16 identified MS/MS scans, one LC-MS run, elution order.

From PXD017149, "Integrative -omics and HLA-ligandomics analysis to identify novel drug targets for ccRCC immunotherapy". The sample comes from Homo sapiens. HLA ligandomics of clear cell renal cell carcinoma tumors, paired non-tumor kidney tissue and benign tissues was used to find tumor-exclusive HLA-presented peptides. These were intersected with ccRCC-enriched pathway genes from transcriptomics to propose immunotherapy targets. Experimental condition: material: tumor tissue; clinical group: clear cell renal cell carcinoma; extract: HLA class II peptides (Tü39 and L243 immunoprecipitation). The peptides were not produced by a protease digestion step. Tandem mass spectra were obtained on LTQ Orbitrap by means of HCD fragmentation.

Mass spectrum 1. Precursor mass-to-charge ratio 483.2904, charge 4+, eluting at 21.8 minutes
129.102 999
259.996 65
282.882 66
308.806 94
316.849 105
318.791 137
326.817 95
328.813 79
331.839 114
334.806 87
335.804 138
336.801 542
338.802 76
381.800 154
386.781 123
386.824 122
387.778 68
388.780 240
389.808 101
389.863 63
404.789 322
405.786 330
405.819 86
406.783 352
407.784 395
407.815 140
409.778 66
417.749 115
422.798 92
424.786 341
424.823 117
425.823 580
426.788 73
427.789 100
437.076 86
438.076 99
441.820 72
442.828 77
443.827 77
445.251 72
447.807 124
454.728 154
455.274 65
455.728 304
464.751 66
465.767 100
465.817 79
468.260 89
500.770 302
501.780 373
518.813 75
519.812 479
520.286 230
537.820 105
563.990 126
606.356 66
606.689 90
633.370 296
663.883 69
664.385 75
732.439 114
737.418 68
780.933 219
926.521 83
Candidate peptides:
  IKKSFSGKKGHVLFRPT, 0.90
Backbone bonds with an ion: 8 of 16
Protein's organism: Homo sapiens
What each peak is: y4 = 520.286; y16 3+ = 606.356; y16 3+ 13C = 606.689; y5 = 633.370; y12 2+ = 663.883; y12 2+ 13C = 664.385; y6 = 732.439; y13 2+ = 737.418; y14 2+ = 780.933; y8 = 926.521

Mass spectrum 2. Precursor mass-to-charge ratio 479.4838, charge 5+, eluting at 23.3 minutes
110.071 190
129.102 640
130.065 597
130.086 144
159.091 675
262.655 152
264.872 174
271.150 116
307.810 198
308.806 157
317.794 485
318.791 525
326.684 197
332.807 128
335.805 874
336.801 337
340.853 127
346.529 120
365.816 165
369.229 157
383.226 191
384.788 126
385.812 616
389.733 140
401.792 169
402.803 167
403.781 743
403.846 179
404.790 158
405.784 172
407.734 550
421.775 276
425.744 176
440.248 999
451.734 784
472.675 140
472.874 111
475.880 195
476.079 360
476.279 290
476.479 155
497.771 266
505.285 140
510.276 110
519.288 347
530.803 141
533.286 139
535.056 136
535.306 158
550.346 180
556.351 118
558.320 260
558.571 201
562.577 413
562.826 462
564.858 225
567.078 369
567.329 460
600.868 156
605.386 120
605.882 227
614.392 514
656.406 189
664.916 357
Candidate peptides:
  RNPRQINWTVLYRRKHKK, 0.90
Backbone bonds with an ion: 8 of 17
Protein's organism: Homo sapiens
What each peak is: immonium H = 110.071; y1-H2O = 129.102; y1-NH3 = 130.086; immonium W = 159.091; b4 2+ = 262.655; b2 = 271.150; b5 2+ = 326.684; b6 2+ = 383.226; b7 2+ = 440.248; precursor-H2O 5+ = 475.880; precursor-NH3 5+ = 476.079; precursor-NH3 5+ 13C = 476.279; precursor-NH3 5+ 13C2 = 476.479; b8 2+ = 533.286; y8 2+ = 564.858; y9-NH3 2+ = 605.882; y9 2+ = 614.392; y10-NH3 2+ = 656.406; y10 2+ = 664.916

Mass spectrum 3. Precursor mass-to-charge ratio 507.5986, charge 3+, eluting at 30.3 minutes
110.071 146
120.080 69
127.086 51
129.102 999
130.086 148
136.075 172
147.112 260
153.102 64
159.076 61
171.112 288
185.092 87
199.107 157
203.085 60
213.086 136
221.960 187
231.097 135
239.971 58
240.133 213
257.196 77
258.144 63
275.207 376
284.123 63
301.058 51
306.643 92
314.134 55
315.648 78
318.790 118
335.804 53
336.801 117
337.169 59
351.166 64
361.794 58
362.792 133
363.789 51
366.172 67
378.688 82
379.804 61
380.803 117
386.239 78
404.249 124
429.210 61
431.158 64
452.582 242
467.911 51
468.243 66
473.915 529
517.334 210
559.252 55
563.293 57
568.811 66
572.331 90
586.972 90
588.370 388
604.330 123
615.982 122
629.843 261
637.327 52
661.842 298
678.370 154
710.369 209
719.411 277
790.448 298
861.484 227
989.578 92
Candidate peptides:
  TPDAM[+15.9949]KAAMALEKK, 0.99
Backbone bonds with an ion: 13 of 13
Protein's organism: Homo sapiens
What each peak is: y1-H2O = 129.102; y1-NH3 = 130.086; y1 = 147.112; a2 = 171.112; b2 = 199.107; y2-H2O = 257.196; y2 = 275.207; internal PDA = 284.123; b3 = 314.134; b7 2+ = 366.172; y3-H2O = 386.239; y3 = 404.249; internal PDAM[+15.9949] = 431.158; y13 3+ = 473.915; y4 = 517.334; internal PDAM[+15.9949]K = 559.252; y10 2+ = 568.811; y11-CH4SO 2+ = 572.331; y5 = 588.370; y11 2+ = 604.330; y12-CH4SO 2+ = 629.843; y12 2+ = 661.842; y13-CH4SO 2+ = 678.370; y13 2+ = 710.369; y6 = 719.411; y7 = 790.448; y8 = 861.484; y9 = 989.578

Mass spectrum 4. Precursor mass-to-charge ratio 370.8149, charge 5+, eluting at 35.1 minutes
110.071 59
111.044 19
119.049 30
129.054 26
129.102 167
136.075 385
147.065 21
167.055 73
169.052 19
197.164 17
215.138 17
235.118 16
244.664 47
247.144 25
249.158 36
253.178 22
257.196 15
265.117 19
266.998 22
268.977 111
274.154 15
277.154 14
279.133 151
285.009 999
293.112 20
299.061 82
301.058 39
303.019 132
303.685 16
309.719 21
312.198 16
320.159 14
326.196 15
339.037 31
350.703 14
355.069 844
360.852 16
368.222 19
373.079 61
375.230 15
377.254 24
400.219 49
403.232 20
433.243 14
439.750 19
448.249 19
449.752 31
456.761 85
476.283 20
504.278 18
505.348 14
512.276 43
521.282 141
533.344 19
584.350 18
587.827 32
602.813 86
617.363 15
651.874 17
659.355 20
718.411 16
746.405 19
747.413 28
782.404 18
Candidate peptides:
  LKKYLYEIARRHPY, 0.90
Backbone bonds with an ion: 6 of 13
Protein's organism: Homo sapiens
What each peak is: immonium H = 110.071; immonium Y = 136.075; y2 = 279.133; y6 2+ = 400.219; y7-NH3 2+ = 448.249; y7 2+ = 456.761; a4 = 505.348; y8-H2O 2+ = 512.276; y8 2+ = 521.282; b4 = 533.344; y9 2+ = 602.813; y10 2+ = 659.355; y6-NH3 = 782.404

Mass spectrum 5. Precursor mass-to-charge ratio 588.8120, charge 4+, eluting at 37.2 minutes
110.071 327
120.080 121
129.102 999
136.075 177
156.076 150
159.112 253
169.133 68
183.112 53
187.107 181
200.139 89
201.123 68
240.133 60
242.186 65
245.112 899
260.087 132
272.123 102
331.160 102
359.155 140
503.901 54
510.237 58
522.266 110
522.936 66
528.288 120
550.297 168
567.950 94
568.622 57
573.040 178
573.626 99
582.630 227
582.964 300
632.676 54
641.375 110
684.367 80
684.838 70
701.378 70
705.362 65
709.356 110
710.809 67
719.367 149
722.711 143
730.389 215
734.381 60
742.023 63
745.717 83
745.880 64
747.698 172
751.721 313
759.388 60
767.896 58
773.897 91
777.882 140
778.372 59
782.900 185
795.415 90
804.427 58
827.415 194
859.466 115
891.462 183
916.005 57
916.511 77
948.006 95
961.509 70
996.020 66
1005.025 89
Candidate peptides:
  VSDGVIKVFNDM[+15.9949]KVRKSSTPE, 0.99
Backbone bonds with an ion: 9 of 20
Protein's organism: Homo sapiens
What each peak is: immonium F = 120.080; a2 = 159.112; b2 = 187.107; y2 = 245.112; internal SDG = 260.087; internal DGV = 272.123; a4 = 331.160; b4 = 359.155; y18 3+ = 684.367; y19 3+ = 722.711; y13-CH4SO 2+ = 745.880; y20 3+ = 751.721; y13 2+ = 777.882; y14-CH4SO 2+ = 795.415; y14 2+ = 827.415; y15-CH4SO 2+ = 859.466; y15 2+ = 891.462; y16-CH4SO 2+ = 916.005; y16-CH4SO 2+ 13C = 916.511; y16 2+ = 948.006

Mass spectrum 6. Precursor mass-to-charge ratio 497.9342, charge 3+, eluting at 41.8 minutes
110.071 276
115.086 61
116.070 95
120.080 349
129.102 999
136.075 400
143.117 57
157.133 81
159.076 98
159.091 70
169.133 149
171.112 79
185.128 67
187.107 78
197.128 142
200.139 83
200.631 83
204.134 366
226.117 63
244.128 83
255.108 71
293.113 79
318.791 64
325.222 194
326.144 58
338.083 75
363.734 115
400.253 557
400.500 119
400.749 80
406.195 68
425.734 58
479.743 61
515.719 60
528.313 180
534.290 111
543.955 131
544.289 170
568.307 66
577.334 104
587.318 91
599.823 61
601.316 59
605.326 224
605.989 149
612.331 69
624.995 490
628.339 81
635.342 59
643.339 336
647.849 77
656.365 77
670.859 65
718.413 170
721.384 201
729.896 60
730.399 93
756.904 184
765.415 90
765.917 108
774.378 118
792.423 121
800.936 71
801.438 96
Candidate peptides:
  IAKYEIMDGAPVKG, 0.99
Backbone bonds with an ion: 7 of 13
Protein's organism: Homo sapiens
What each peak is: immonium Y = 136.075; a2 = 157.133; b2 = 185.128; y2-NH3 = 187.107; y4 2+ = 200.631; y2 = 204.134; internal GAP = 226.117; internal PVK = 325.222; y4 = 400.253; internal YEI = 406.195; y6 = 528.313; internal KYEI = 534.290; a5 = 577.334; b5-H2O = 587.318; b5 = 605.326; y7 = 643.339; b6 = 718.413; y8 = 774.378

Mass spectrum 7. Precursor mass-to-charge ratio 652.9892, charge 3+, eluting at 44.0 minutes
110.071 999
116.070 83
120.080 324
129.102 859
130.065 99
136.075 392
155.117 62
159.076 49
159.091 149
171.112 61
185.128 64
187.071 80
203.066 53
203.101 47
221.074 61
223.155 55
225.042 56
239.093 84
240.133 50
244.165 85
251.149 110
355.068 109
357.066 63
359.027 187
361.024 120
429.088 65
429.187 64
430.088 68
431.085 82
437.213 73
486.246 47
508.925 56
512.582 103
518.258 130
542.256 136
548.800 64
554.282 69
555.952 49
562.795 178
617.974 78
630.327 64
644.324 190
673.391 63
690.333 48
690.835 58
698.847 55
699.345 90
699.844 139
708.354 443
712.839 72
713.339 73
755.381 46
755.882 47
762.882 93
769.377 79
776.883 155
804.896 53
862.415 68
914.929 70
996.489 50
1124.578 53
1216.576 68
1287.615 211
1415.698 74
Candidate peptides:
  KANSRFATTFYQHLADS, 0.90
Backbone bonds with an ion: 6 of 16
Protein's organism: Homo sapiens
What each peak is: immonium H = 110.071; immonium F = 120.080; immonium Y = 136.075; internal AD-CO = 159.076; internal LA = 185.128; internal AD = 187.071; y2-H2O = 203.066; internal TT = 203.101; y2 = 221.074; internal HL-CO = 223.155; internal HL = 251.149; internal YQH = 429.187; internal HLAD = 437.213; y5 = 542.256; b10-NH3 2+ = 554.282; b10 2+ = 562.795; b11 2+ = 644.324; b12-H2O 2+ = 699.345; b12-NH3 2+ = 699.844; b12 2+ = 708.354; b13 2+ = 776.883; y16 2+ = 914.929; b10 = 1124.578; b12 = 1415.698

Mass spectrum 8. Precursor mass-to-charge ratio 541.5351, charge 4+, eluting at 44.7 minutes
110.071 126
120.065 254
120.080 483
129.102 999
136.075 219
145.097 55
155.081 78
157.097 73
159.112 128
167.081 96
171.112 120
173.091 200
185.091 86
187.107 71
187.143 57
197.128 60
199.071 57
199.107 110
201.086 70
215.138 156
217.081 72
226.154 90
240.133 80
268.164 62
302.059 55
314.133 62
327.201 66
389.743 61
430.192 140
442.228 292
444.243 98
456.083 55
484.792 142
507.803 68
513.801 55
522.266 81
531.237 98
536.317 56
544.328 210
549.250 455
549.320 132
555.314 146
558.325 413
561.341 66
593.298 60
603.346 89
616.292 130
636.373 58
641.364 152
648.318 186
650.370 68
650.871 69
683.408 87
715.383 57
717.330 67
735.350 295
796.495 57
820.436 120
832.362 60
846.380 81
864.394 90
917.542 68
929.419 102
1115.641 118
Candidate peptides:
  TPKDIKLTAFPSESVKEGDT, 0.99
Backbone bonds with an ion: 13 of 19
Protein's organism: Homo sapiens
What each peak is: y1 = 120.065; immonium F = 120.080; internal TA-CO = 145.097; internal TA-H2O = 155.081; internal PS-CO = 157.097; internal SV-CO = 159.112; internal PS-H2O = 167.081; a2 = 171.112; internal TA = 173.091; internal PS = 185.091; internal SV = 187.107; internal LT-CO = 187.143; internal LT-H2O = 197.128; b2 = 199.107; internal LT = 215.138; y2-H2O = 217.081; internal PK = 226.154; internal PSE = 314.133; b3 = 327.201; b7-H2O 2+ = 389.743; internal KEGD = 430.192; b4 = 442.228; internal ESVK = 444.243; b9 2+ = 484.792; y5-H2O = 531.237; y5 = 549.250; b10-H2O 2+ = 549.320; b5 = 555.314; b10 2+ = 558.325; b12-H2O 2+ = 641.364; y6 = 648.318; b12 2+ = 650.370; b12 2+ 13C = 650.871; b6 = 683.408; y7 = 735.350; b7 = 796.495; y8-H2O = 846.380; y8 = 864.394; b10 = 1115.641

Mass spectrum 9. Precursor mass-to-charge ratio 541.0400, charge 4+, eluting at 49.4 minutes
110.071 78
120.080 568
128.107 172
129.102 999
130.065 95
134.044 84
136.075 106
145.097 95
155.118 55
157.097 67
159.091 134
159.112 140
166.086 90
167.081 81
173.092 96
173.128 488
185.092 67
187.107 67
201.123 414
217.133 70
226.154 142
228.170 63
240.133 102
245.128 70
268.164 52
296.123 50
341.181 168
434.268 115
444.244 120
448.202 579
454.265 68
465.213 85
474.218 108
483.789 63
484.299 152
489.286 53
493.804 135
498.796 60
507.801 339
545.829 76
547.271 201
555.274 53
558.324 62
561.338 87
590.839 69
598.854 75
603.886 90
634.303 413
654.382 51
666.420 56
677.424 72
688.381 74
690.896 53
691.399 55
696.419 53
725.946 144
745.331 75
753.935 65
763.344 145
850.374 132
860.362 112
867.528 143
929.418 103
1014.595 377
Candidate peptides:
  VTPKDIKLTAFPSESVKEGD, 0.90
Backbone bonds with an ion: 9 of 19
Protein's organism: Homo sapiens
What each peak is: immonium F = 120.080; y1 = 134.044; a2 = 173.128; b2 = 201.123; internal PKD = 341.181; internal ESVK = 444.244; y4 = 448.202; internal PKDI = 454.265; y9-H2O 2+ = 465.213; y9 2+ = 474.218; y5 = 547.271; b11-H2O 2+ = 598.854; y6 = 634.303; b6 = 654.382; b13-H2O 2+ = 690.896; b13-H2O 2+ 13C = 691.399; y7-H2O = 745.331; y7 = 763.344; y8 = 850.374; y9-H2O = 929.418

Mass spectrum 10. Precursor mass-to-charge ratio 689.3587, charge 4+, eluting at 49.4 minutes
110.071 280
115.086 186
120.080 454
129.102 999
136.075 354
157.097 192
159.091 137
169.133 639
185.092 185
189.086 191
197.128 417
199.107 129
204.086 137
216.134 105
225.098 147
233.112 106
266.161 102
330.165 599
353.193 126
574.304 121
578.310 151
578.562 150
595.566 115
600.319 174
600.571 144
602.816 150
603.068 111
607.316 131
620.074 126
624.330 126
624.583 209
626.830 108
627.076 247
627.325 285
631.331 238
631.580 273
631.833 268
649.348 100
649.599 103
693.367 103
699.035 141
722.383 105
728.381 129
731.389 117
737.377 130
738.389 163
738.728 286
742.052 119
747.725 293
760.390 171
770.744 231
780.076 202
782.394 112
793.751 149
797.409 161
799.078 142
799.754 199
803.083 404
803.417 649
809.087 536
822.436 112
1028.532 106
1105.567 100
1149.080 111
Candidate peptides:
  KSHKWDRELISERWKNFPSPVD, 0.90
Backbone bonds with an ion: 7 of 21
Protein's organism: Homo sapiens
What each peak is: immonium H = 110.071; immonium F = 120.080; immonium W = 159.091; b2-NH3 = 199.107; b2 = 216.134; y2 = 233.112; y3 = 330.165; b3 = 353.193; b17 3+ = 747.725; b18 3+ = 780.076; b6 = 782.394; b19 3+ = 809.087

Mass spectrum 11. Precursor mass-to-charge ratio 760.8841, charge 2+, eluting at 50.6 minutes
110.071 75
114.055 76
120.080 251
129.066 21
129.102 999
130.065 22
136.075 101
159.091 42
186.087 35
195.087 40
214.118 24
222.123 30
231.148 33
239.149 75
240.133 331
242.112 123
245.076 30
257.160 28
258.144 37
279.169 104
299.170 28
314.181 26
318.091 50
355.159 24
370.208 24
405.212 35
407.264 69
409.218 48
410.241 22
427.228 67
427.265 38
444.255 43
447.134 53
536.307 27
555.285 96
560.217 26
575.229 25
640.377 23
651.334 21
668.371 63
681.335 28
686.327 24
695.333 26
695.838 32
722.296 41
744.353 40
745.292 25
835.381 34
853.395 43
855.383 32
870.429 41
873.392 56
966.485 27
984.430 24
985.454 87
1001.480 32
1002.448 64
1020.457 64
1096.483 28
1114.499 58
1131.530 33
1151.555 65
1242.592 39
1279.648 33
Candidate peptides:
  [+42.0106]-AQKGQLSDDEKFL, 0.99
Backbone bonds with an ion: 11 of 12
Protein's organism: Homo sapiens
What each peak is: b1 = 114.055; immonium F = 120.080; a2 = 214.118; b2 = 242.112; y2 = 279.169; internal GQL = 299.170; internal QKG = 314.181; internal SDD = 318.091; b3 = 370.208; internal EKF = 405.212; y3 = 407.264; b4-H2O = 409.218; b4 = 427.228; internal KGQL = 427.265; internal SDDE = 447.134; y4 = 536.307; b5 = 555.285; a6 = 640.377; y5 = 651.334; b6 = 668.371; b12-H2O 2+ = 686.327; b12 2+ = 695.333; y12-NH3 2+ = 695.838; y7-H2O = 835.381; y7 = 853.395; b8 = 870.429; b9 = 985.454; b10-H2O = 1096.483; b10 = 1114.499; y10 = 1151.555; b11 = 1242.592; y11 = 1279.648

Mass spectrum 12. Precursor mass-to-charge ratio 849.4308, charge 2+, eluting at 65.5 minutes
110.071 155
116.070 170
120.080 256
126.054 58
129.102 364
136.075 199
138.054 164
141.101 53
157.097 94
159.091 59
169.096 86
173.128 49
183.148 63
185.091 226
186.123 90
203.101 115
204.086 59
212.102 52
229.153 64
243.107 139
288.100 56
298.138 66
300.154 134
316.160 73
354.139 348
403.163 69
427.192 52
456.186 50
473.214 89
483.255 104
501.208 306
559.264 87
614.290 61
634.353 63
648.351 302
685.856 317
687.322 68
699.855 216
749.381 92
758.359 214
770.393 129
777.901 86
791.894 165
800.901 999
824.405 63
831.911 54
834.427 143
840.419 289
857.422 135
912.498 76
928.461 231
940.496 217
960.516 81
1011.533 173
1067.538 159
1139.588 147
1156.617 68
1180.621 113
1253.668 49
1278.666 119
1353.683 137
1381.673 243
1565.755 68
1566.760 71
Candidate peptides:
  [-17.0265]-QGGQFLRAVAQRCPSP, 0.99
Backbone bonds with an ion: 12 of 15
Protein's organism: Homo sapiens
What each peak is: y1 = 116.070; immonium F = 120.080; y2-H2O = 185.091; y2 = 203.101; internal GGQ = 243.107; internal CPS = 288.100; y3 = 300.154; b4 = 354.139; y4 = 403.163; a5 = 473.214; b5 = 501.208; y5 = 559.264; b6 = 614.290; b12 2+ = 648.351; y6 = 687.322; b13 2+ = 699.855; y7 = 758.359; b7 = 770.393; b15 2+ = 791.894; b8-NH3 = 824.405; precursor-H2O 2+ = 840.419; y8 = 857.422; a9 = 912.498; y9 = 928.461; b9 = 940.496; b10 = 1011.533; y10-NH3 = 1067.538; b11 = 1139.588; y11-NH3 = 1180.621; b12-NH3 = 1278.666; b13-NH3 = 1381.673; b15-NH3 = 1565.755; b15-NH3 13C = 1566.760

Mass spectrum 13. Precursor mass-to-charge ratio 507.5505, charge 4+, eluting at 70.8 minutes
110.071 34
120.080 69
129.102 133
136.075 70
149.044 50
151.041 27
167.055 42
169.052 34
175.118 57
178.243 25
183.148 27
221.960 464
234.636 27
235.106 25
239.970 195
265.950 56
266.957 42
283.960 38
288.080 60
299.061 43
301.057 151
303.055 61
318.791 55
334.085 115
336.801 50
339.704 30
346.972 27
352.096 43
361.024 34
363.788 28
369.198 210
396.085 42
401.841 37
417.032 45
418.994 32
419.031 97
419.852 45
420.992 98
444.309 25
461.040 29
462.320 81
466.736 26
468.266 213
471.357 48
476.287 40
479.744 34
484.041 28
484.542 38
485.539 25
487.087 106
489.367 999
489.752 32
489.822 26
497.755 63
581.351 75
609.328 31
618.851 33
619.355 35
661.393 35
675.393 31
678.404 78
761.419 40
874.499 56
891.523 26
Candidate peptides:
  SAIKDFVLKYALPLVGHR, 0.90
Backbone bonds with an ion: 8 of 17
Protein's organism: Homo sapiens
What each peak is: immonium H = 110.071; immonium F = 120.080; immonium Y = 136.075; y1 = 175.118; y4 2+ = 234.636; y6 2+ = 339.704; y3 = 369.198; y4 = 468.266; internal LKYA = 476.287; y5 = 581.351; b11 2+ = 618.851; b11 2+ 13C = 619.355; b12 2+ = 675.393; y6 = 678.404; b7 = 761.419; b8 = 874.499

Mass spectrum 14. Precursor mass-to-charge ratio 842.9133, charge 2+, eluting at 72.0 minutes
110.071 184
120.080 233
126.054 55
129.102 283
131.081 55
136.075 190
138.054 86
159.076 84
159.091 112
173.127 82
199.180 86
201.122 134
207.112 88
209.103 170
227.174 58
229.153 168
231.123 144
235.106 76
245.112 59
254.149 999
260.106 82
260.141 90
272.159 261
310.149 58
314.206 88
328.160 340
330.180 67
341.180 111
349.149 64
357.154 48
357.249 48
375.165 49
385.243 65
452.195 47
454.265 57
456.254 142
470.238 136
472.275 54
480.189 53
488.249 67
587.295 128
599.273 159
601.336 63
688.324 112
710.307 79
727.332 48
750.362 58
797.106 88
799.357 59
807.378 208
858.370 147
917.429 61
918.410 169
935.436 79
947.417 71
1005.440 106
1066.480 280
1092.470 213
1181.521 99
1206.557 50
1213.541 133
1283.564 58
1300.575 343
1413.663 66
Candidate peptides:
  ASLLSFMQGYMKHAT, 0.99
Backbone bonds with an ion: 11 of 14
Protein's organism: Homo sapiens
What each peak is: immonium H = 110.071; immonium F = 120.080; a2 = 131.081; immonium Y = 136.075; b2 = 159.076; internal SL-CO = 173.127; internal LL-CO = 199.180; internal SL = 201.122; internal SF-CO = 207.112; internal HA = 209.103; internal LL = 227.174; internal SF = 235.106; b3-H2O = 254.149; internal MQ = 260.106; internal MK = 260.141; b3 = 272.159; y3-H2O = 310.149; internal SLL = 314.206; y3 = 328.160; internal QGY = 349.149; a4 = 357.249; b4 = 385.243; b5-H2O = 454.265; y4 = 456.254; b5 = 472.275; internal MQGY = 480.189; y5 = 587.295; b6-H2O = 601.336; y6 = 750.362; y7 = 807.378; y8-H2O = 917.429; y8-NH3 = 918.410; y8 = 935.436; y9 = 1066.480; y10 = 1213.541; y11 = 1300.575; y12 = 1413.663

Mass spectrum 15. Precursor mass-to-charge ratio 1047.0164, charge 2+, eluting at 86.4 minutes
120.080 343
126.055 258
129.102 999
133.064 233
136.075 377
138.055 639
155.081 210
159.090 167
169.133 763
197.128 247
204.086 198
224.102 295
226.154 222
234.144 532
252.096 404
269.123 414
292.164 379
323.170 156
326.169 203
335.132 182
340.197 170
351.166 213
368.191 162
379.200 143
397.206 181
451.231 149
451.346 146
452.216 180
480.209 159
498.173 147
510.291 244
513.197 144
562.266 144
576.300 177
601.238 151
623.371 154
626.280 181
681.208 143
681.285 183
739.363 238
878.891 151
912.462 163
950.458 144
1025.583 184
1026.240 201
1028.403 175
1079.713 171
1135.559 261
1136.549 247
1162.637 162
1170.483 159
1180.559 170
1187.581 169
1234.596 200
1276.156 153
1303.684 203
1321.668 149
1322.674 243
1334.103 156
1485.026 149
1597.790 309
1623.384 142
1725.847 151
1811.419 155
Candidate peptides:
  NGPVEGAFSVYSDFLLYKS, 0.90
Backbone bonds with an ion: 8 of 18
Protein's organism: Homo sapiens
What each peak is: immonium F = 120.080; immonium Y = 136.075; y2 = 234.144; b3-NH3 = 252.096; b3 = 269.123; internal PVE = 326.169; a4 = 340.197; b4-NH3 = 351.166; b4 = 368.191; y3-H2O = 379.200; y3 = 397.206; b5-NH3 = 480.209; y4 = 510.291; internal YSDF = 513.197; y5 = 623.371; y9 = 1135.559; y11 = 1321.668; y15 = 1725.847

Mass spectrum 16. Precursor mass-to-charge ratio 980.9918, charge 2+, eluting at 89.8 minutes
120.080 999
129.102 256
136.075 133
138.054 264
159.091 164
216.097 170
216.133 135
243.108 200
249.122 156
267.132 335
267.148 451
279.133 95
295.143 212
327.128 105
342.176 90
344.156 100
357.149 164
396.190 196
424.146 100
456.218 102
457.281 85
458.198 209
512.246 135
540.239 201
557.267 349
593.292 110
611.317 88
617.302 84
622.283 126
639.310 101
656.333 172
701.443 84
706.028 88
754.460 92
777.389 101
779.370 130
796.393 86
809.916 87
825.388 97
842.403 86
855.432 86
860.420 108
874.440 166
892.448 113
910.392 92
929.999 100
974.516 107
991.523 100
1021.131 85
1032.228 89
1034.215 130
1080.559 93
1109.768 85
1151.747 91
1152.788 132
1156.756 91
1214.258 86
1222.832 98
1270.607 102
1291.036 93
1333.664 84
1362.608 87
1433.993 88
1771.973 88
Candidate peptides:
  TNQNVVWSKFETIFFT, 0.99
Backbone bonds with an ion: 8 of 15
Protein's organism: Homo sapiens
What each peak is: immonium F = 120.080; immonium W = 159.091; b2 = 216.097; y2-H2O = 249.122; y2 = 267.132; b3-NH3 = 327.128; internal QNV = 342.176; b3 = 344.156; internal NQN = 357.149; y3-H2O = 396.190; internal NQNV = 456.218; b4 = 458.198; b5-NH3 = 540.239; b5 = 557.267; b6-NH3 = 639.310; b6 = 656.333; b7-NH3 = 825.388; b7 = 842.403; b11 = 1333.664